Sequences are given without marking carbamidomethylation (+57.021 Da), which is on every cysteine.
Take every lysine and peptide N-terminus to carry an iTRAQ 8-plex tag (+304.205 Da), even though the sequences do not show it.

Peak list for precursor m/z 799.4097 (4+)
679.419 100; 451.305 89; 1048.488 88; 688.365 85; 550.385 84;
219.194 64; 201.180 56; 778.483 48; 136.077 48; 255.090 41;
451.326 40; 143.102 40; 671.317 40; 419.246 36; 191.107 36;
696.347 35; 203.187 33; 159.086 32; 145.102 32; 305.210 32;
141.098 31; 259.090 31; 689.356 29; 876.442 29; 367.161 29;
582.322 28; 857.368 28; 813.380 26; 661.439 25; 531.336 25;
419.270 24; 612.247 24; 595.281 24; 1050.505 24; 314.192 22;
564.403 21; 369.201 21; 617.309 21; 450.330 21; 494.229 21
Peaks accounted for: {"136.077": "imm. Y", "451.326": "y(1)", "550.385": "y(2)", "671.317": "b(4)-NH3", "679.419": "y(3)", "688.365": "b(4)", "778.483": "y(4)", "876.442": "b(6)", "1048.488": "b(8)"}
Ranked matches: {"NGPDTSGDVDANLSLMYTNFVEVK": "high, 90%"}
PTMs: only the fixed ones; Calculated monoisotopic mass: 3193.6063 Da; Explained intensity: 36%; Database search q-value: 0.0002; Neutral mass: 3193.610 Da; Residues the ladder does not order: N1-D4, T5-S6, G7-D8, V9-F20

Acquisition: Species sampled: Arachis hypogaea. The sample: run type: fraction series; material: shell; extract: high-pH reversed-phase peptide fraction; itraq channels: mixed treatment conditions. Protein digestion was performed with trypsin. MS used: TripleTOF 5600.